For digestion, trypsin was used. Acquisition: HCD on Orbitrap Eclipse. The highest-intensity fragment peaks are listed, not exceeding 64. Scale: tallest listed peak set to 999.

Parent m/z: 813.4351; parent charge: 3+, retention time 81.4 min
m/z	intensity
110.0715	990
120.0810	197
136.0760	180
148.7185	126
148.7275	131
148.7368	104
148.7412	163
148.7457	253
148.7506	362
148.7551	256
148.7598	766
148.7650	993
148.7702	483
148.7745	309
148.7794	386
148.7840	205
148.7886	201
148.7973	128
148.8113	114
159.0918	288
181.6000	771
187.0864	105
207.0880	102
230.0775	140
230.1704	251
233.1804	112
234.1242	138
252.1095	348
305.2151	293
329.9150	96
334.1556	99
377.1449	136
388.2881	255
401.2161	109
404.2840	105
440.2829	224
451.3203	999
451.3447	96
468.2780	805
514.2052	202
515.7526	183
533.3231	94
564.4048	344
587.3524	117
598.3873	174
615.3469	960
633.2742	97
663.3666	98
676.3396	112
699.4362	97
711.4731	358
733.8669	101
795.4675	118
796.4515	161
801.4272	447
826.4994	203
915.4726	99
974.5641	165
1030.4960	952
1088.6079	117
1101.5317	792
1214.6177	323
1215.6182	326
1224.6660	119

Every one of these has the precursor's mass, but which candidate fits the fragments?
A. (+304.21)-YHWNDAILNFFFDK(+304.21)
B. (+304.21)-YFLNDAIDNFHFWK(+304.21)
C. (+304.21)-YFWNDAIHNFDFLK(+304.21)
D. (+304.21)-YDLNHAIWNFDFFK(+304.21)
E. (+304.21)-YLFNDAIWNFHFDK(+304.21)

The answer is C. Count the b and y ions that match: 2 for A, 3 for B, 13 for C, 3 for D and 2 for E.

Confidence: almost certain, 99%
Fragment annotation:
* 451.3203 = y(1)
* 564.4048 = y(2)
* 711.4731 = y(3)
* 826.4994 = y(4)
* 1224.6660 = y(7)
* 468.2780 = b(1)
* 615.3469 = b(2)
* 801.4272 = b(3)
* 915.4726 = b(4)
* 1030.4960 = b(5)
* 1101.5317 = b(6)
* 1214.6177 = b(7)
* 676.3396 = b(8)^2
* 440.2829 = a(1)
* 587.3524 = a(2)
* 230.0775 = ND internal
* 252.1095 = HN internal
* 334.1556 = FW internal
* 377.1449 = NFD internal
* 514.2052 = HNFD internal
* 110.0715 = immonium H
* 120.0810 = immonium F
* 136.0760 = immonium Y
* 159.0918 = immonium W
* 305.2151 = tag ion
* 1215.6182 = b(7)+i